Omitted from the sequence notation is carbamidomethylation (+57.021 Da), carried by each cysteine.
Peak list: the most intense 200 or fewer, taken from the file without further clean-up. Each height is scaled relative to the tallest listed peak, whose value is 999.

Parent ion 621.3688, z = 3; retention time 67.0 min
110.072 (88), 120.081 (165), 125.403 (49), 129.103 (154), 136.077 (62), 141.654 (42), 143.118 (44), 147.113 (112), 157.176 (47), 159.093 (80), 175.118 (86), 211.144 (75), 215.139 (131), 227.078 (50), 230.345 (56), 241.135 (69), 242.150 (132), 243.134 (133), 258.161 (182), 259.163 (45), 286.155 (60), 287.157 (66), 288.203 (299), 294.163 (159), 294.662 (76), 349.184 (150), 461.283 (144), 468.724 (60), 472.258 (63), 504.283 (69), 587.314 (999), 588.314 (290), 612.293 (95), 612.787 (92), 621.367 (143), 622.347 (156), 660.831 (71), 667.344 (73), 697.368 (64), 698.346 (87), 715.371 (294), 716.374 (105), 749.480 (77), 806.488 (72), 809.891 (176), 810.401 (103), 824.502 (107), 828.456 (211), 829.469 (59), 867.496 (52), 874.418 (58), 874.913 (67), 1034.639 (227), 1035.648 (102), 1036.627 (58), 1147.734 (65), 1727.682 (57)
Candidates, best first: {"WVLKPLSPLLQPSDLR": 0.99}
Modified residues: none | Calculated monoisotopic mass: 1861.0826 Da | Precursor error: +1.1 ppm | Bond coverage: 8 of 15 | Measured neutral mass: 1861.085 Da
Peak annotations:
W immonium 159.093
y1 175.118
int(PL) 211.144
int(LQ) 242.150
a2 258.161
a2 iso1 259.163
b2 286.155
y2 288.203
y5 2+ 294.163
y5 2+ iso1 294.662
y6-H2O 2+ 349.184
b8 2+ 461.283
y5 587.314
y5 iso1 588.314
precursor 3+ 621.367
y6-H2O 697.368
y6-NH3 698.346
y6 715.371
y6 iso1 716.374
b7-H2O 806.488
b7 824.502
y7 828.456
b9 1034.639
b9 iso1 1035.648
b10 1147.734

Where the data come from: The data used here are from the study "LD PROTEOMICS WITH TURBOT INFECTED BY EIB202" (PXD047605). Sample organism: Scophthalmus maximus. Conditions of this sample: material: liver lipid droplets; time: 48 hours post-injection; treatment: PBS injection (control). Cleaved with trypsin. Precursors were fragmented using HCD; instrument: Q Exactive HF.